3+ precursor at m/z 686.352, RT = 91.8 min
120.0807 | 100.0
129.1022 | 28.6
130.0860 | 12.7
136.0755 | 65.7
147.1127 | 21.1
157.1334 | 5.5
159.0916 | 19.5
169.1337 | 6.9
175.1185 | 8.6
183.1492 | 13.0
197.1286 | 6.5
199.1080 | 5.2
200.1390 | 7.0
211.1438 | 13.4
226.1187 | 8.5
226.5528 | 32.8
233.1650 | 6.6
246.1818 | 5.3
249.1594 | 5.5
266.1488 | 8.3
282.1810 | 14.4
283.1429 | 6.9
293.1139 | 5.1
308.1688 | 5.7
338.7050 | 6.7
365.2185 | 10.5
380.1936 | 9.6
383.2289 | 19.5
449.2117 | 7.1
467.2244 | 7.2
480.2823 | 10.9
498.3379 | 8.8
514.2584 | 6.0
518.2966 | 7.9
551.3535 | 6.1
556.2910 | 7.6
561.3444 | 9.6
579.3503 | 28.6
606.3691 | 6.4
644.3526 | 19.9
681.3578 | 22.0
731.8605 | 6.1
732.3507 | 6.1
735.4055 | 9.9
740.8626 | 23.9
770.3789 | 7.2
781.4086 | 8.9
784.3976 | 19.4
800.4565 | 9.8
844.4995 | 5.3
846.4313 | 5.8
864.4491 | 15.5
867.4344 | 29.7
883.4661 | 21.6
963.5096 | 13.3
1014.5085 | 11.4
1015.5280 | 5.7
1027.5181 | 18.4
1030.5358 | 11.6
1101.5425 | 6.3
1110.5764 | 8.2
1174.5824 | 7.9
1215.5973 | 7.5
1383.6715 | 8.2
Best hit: IGHTFIDVFYEEAM[Oxidation]KLK, 99%
Modified residues: oxidation on M14; Elemental formula: C96H145N21O27S; Theoretical neutral mass: 2056.0339 Da; Intensity explained: 46%; Protein: GMP synthase [glutamine-hydrolyzing] (guaA, H9UA61); Protein's organism: Fervidobacterium pennivorans; Order taken from the database: I1-H3, T4-F5, I6-D7, A13-L16
Fragment assignments:
120.0807 | 100.0 imm. F
129.1022 | 28.6 y1-H2O
130.0860 | 12.7 y1-NH3
136.0755 | 65.7 imm. Y
147.1127 | 21.1 y1
157.1334 | 5.5 unassigned
159.0916 | 19.5 unassigned
169.1337 | 6.9 unassigned
175.1185 | 8.6 unassigned
183.1492 | 13.0 unassigned
197.1286 | 6.5 unassigned
199.1080 | 5.2 unassigned
200.1390 | 7.0 unassigned
211.1438 | 13.4 unassigned
226.1187 | 8.5 unassigned
226.5528 | 32.8 unassigned
233.1650 | 6.6 unassigned
246.1818 | 5.3 unassigned
249.1594 | 5.5 unassigned
266.1488 | 8.3 unassigned
282.1810 | 14.4 unassigned
283.1429 | 6.9 unassigned
293.1139 | 5.1 unassigned
308.1688 | 5.7 b3
338.7050 | 6.7 unassigned
365.2185 | 10.5 unassigned
380.1936 | 9.6 unassigned
383.2289 | 19.5 unassigned
449.2117 | 7.1 unassigned
467.2244 | 7.2 unassigned
480.2823 | 10.9 unassigned
498.3379 | 8.8 unassigned
514.2584 | 6.0 y8^2
518.2966 | 7.9 y4-NH3
551.3535 | 6.1 unassigned
556.2910 | 7.6 b5
561.3444 | 9.6 unassigned
579.3503 | 28.6 unassigned
606.3691 | 6.4 y5
644.3526 | 19.9 unassigned
681.3578 | 22.0 unassigned
731.8605 | 6.1 unassigned
732.3507 | 6.1 unassigned
735.4055 | 9.9 y6
740.8626 | 23.9 unassigned
770.3789 | 7.2 unassigned
781.4086 | 8.9 unassigned
784.3976 | 19.4 b7
800.4565 | 9.8 y7-CH4SO
844.4995 | 5.3 unassigned
846.4313 | 5.8 y7-H2O
864.4491 | 15.5 y7
867.4344 | 29.7 unassigned
883.4661 | 21.6 b8
963.5096 | 13.3 y8-CH4SO
1014.5085 | 11.4 unassigned
1015.5280 | 5.7 unassigned
1027.5181 | 18.4 y8
1030.5358 | 11.6 b9
1101.5425 | 6.3 unassigned
1110.5764 | 8.2 y9-CH4SO
1174.5824 | 7.9 y9
1215.5973 | 7.5 unassigned
1383.6715 | 8.2 unassigned

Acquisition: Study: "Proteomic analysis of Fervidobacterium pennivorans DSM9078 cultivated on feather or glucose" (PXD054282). Organism(s): Fervidobacterium pennivorans DSM 9078. Sample details: strain: DSM 9078; genome: CP003260. Digestion: trypsin. Acquired on Orbitrap Exploris 480.